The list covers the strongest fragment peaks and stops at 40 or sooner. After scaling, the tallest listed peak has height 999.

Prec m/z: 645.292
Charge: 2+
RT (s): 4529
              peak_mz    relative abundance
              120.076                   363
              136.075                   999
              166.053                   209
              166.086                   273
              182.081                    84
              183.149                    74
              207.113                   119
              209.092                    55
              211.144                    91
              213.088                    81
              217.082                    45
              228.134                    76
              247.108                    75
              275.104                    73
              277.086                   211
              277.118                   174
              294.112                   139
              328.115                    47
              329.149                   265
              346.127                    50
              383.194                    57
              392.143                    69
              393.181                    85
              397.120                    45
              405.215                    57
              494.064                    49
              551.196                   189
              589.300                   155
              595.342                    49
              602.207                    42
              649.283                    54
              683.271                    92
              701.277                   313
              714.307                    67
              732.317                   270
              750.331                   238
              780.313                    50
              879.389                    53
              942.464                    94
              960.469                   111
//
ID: [Gln->pyro-Glu]-QPFEDTPVVQM[Oxidation]
P(correct): 0.99
Modified residues: cyclisation to pyroglutamate on the N-terminus and oxidation on M11
Molecular formula: C57H84N12O20S
Bond coverage: 5 of 10
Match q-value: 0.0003
Species: Homo sapiens
Residues whose order the peaks leave open: Q1-P2, F3-T6, P7-V8
Ion assignments:
- y1, 166.053
- b2, 209.092
- y2-NH3, 277.086
- y2, 294.112
- int. EDT-H2O, 328.115
- int. EDT, 346.127
- int. FED, 392.143
- y3, 393.181
- y5, 589.300
- b6-H2O, 683.271
- b6, 701.277
- b7-H2O, 780.313
- b8-H2O, 879.389

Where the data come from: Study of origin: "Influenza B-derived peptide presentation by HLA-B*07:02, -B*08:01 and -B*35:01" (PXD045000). Sample species: Homo sapiens. Recorded for this sample: strain: C1R.B*35:01; material: B-lymphoblastoid cells; genotype: transfected with HLA-B*35:01; treatment: uninfected; extract: HLA class I peptides immunopurified with W6/32 antibody; fraction: pool 1. There was no protease digestion in this experiment. Acquisition instrument: Q Exactive.